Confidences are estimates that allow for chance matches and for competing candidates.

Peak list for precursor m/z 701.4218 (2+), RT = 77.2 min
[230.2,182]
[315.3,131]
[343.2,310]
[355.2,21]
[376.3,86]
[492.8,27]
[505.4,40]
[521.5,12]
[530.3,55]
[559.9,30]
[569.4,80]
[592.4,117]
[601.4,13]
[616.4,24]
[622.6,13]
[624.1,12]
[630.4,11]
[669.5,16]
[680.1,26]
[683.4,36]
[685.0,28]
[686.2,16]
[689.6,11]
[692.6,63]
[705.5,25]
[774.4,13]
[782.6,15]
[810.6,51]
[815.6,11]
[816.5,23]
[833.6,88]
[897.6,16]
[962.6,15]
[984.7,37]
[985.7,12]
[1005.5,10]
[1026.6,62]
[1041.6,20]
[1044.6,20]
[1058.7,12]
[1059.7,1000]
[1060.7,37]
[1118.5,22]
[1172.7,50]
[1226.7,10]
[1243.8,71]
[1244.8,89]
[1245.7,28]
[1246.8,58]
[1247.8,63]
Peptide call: (+229.16)-LPEQLSEK(+229.16)
Match confidence: very strong, 99%
Other candidates: nothing close
Modified residues: a TMT 6/10/11-plex tag on the N-terminus and a TMT 6/10/11-plex tag on K8
Chemical formula: C57[13C]8H110N12[15N]2O19
Calculated monoisotopic mass: 1400.8281 Da
Intensity explained: 69%
Cleavages seen: 6 of 7
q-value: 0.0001
Organism: Homo sapiens
Annotation:
376.3 → y1
505.4 → y2
592.4 → y3
705.5 → y4
833.6 → y5
1059.7 → y7
530.3 → y7^2
343.2 → b1
569.4 → b3
810.6 → b5
897.6 → b6
1026.6 → b7
815.6 → y5-18
816.5 → y5-17
1041.6 → y7-18
315.3 → a1
692.6 → prec-18^2
1060.7 → y7 13C

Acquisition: Derived from Homo sapiens. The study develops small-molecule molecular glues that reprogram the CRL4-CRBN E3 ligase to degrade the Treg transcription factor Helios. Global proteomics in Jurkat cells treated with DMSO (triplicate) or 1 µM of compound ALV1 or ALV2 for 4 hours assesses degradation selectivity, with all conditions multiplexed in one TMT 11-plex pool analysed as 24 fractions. Recorded for this sample: run type: fraction series; strain: Jurkat; material: cells; health: T-cell acute lymphoblastic leukemia cell line; time: 4 hours; tmt channels: vehicle (DMSO) x3, ALV1 1 µM, ALV2 1 µM; fraction: 8. Proteolytic enzyme: trypsin. The measurements used Orbitrap Fusion Lumos as the mass spectrometer and CID for fragmentation. MS2 resolution: low (0.5 m/z tolerance).